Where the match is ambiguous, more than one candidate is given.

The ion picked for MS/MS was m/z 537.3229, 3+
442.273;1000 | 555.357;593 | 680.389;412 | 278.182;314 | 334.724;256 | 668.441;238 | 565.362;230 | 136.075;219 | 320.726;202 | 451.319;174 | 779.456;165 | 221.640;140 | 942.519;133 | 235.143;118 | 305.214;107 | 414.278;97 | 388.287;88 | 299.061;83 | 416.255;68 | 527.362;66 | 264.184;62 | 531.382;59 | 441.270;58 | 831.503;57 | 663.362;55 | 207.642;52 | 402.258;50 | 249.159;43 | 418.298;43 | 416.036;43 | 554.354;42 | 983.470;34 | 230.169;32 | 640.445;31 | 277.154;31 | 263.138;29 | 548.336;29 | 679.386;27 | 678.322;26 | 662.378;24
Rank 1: (tmtpro)-HIIYVDNK(tmtpro), probability 0.99
PTMs: a TMTpro tag on the N-terminus and a TMTpro tag on K8
Elemental formula: C62[13C]14H122N14[15N]4O19
Theoretical neutral mass: 1608.9485 Da
Precursor mass error: -1.0 ppm
Bond coverage: 7 of 7
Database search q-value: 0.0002
Protein's organism: Homo sapiens
Neutral mass: 1608.947 Da
Fragment ions: 451.319 -> y_1, 565.362 -> y_2, 680.389 -> y_3, 779.456 -> y_4, 942.519 -> y_5, 442.273 -> b_1, 221.640 -> b_1++, 555.357 -> b_2, 278.182 -> b_2++, 668.441 -> b_3, 334.724 -> b_3++, 831.503 -> b_4, 416.255 -> b_4++, 548.336 -> y_2-NH3, 662.378 -> y_3-H2O, 663.362 -> y_3-NH3, 414.278 -> a_1, 527.362 -> a_2, 640.445 -> a_3, 235.143 -> YV-CO internal, 249.159 -> IY-CO internal, 263.138 -> YV internal, 277.154 -> IY internal, 136.075 -> imm(Y), 305.214 -> tag ion

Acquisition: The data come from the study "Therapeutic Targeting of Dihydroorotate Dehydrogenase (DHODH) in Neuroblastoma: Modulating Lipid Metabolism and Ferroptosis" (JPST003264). Derived from Homo sapiens. Conditions of this sample: strain: SK-N-BE(2)C; material: cells; medium: DMEM with 10% fetal bovine serum; mixed conditions: Regorafenib vs DMSO vehicle, DHODH shRNA knockdown vs LacZ control; fraction: fraction 7. The peptides come from proteins digested with trypsin. Acquired on Orbitrap Fusion Lumos with HCD.